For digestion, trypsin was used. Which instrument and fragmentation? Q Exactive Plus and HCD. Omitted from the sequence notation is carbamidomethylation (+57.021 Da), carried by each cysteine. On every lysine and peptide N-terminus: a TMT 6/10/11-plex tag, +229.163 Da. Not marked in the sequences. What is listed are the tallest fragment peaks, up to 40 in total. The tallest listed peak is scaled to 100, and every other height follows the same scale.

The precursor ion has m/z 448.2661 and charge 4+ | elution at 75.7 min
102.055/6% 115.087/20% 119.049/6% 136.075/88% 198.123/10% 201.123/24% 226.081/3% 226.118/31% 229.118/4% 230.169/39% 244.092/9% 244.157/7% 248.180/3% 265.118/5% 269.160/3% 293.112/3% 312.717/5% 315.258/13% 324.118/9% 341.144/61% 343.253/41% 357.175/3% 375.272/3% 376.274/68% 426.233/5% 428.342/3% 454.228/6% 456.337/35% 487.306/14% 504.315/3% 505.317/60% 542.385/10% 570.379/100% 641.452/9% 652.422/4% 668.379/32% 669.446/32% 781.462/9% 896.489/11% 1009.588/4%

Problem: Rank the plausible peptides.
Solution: ILNVPQDLYEK
Chance of being right: 0.99

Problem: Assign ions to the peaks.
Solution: b(3) (570.379), Y immonium (136.075), y(1) (376.274), PQD internal (341.144), y(2) (505.317), b(1) (343.253), cleaved tag (230.169), b(2) (456.337), b(4) (669.446), y(3) (668.379), PQ internal (226.118), DL-CO internal (201.123), y(2)-H2O (487.306), a(1) (315.258), y(5) (896.489), a(3) (542.385), PQ-CO internal (198.123), y(4) (781.462), a(4) (641.452), QD internal (244.092), y(2)-H2O²⁺ (244.157), E immonium (102.055), PQDL internal (454.228), YE-CO internal (265.118), b(7) (1009.588), b(4)-NH3 (652.422), DL internal (229.118), a(2) (428.342), YE internal (293.112), QDL internal (357.175)

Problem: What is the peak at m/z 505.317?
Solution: The signal at m/z 505.317 is annotated y(2): the last 2 residues (EK), charge 1+.

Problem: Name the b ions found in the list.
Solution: b1, b2, b3, b4 and b7.